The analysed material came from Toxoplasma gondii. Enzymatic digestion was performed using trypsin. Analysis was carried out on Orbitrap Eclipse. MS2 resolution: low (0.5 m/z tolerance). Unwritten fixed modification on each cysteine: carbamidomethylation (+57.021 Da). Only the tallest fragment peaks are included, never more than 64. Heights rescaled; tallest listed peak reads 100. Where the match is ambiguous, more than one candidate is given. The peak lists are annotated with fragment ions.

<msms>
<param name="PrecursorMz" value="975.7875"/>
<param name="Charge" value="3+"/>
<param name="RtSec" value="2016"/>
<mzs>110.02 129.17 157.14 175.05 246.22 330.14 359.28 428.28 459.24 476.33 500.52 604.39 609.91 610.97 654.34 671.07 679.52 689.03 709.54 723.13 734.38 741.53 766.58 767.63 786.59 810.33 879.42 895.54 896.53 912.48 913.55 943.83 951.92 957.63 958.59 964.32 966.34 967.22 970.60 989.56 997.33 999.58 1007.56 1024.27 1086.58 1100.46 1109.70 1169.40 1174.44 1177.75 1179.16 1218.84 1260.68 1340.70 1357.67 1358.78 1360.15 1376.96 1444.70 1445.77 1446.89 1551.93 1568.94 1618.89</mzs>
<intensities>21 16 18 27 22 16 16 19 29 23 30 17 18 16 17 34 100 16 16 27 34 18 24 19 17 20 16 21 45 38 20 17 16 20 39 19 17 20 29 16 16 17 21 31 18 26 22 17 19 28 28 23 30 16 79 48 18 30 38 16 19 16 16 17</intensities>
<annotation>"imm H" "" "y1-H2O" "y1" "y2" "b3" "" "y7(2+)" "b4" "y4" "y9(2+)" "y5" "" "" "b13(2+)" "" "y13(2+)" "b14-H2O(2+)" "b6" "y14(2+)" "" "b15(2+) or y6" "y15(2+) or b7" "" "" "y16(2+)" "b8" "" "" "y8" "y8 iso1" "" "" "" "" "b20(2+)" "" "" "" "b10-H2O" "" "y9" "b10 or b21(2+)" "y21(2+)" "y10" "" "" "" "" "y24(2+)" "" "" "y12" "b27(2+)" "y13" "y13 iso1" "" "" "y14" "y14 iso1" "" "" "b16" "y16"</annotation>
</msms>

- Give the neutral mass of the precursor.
  2924.341 Da = 3 × (m/z − 1.00728).

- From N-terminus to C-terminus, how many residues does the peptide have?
  The peptide is 29 residues long.

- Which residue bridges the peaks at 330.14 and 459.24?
  Here the gap is 129.10, a match for glutamate (E) with its residue mass of 129.04.

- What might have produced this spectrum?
  ESLELHGLGAQTASSSPSSSSGNHQTEAR
ID confidence: 99%
Could also be: nothing close

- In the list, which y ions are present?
  y1, y2, y4, y5, y7, y8, y9, y10, y12, y13, y14, y16, y21 and y24.

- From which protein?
  Thioredoxin, putative (TGME49_216510, S8EQ99), residues 583 to 611.

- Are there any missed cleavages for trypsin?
  Missed cleavages: none.